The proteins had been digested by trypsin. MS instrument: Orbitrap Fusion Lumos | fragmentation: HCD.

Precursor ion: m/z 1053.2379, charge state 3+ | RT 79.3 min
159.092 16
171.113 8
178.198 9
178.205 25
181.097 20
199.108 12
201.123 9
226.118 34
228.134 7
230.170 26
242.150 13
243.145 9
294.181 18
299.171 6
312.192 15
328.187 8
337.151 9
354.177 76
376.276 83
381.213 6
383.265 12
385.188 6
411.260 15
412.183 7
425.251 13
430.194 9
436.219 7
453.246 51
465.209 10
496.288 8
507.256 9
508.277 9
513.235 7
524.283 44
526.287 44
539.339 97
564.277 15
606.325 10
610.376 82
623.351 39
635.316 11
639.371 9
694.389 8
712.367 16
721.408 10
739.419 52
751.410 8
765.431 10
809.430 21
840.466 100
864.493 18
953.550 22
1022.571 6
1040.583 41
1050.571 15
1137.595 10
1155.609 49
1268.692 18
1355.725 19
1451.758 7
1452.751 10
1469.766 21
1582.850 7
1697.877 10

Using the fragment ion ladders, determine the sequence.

The neutral mass is 3156.692 Da for the 3+ precursor at m/z 1053.2379.

y ions: C-terminus first, starting mass water plus a proton (19.018):
y1 376.276: +357.258 = K(+229.16)
y2 539.339: +163.063 = Y
y3 610.376: +71.037 = A
y4 739.419: +129.043 = E
y5 840.466: +101.047 = T
y6 953.550: +113.084 = L/I
y7 1040.583: +87.033 = S
y8 1155.609: +115.026 = D
y9 1268.692: +113.083 = L/I
y10 1355.725: +87.033 = S
y11 1469.766: +114.041 = N
y12 1582.850: +113.084 = L/I
y13 1697.877: +115.027 = D
From the last y ion to the intact peptide (MH+): 1459.82 = a gap that this step does not resolve

b ions: N-terminus first, starting mass one proton (1.007):
b2 242.150: +241.143 = maybe L/I + Q; order not shown
b? 694.389: +452.239 = a gap that this step does not resolve
b? 765.431: +71.042 = A
b? 864.493: +99.062 = V
b? 1050.571: +186.078 = W

Joining the ladders at b 1050.571 and y 1697.877: 410.26 = a gap that this step does not resolve

Sequence with mass gaps: <241.143><452.239>AVW<410.26>DLNSLDSLTEAYK[TMT6plex]. I and L are not distinguished.

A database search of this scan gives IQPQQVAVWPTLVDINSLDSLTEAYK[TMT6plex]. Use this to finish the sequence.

Gap 241.143 -> IQ (241.143)
Gap 452.239 -> PQQV (452.238)
Gap 410.26 -> PTLV (410.253)
Calculated mass 3156.691 Da; observed 3156.692 Da.

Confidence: confident
Peak annotations:
376.276	y1 +K[TMT6plex]
539.339	y2 +Y
610.376	y3 +A
739.419	y4 +E
840.466	y5 +T
953.550	y6 +L
1040.583	y7 +S
1155.609	y8 +D
1268.692	y9 +L
1355.725	y10 +S
1469.766	y11 +N
1582.850	y12 +I
1697.877	y13 +D
242.150	b2 +IQ
694.389	b6
765.431	b7 +A
864.493	b8 +V
1050.571	b9 +W
721.408	y4-H2O
1022.571	y7-H2O
1137.595	y8-H2O
1451.758	y11-H2O
1452.751	y11-NH3
171.113	int VA
181.097	int PT-H2O
199.108	int PT
201.123	int SL
226.118	int QP
228.134	int QV
294.181	int PTL-H2O
299.171	int QVA
312.192	int PTL
328.187	int LVD
354.177	int QPQ
385.188	int WPT
411.260	int PTLV
430.194	int DINS
453.246	int PQQV
524.283	int PQQVA
526.287	int PTLVD
623.351	int PQQVAV
639.371	int PTLVDI
159.092	immonium W
230.170	tag ion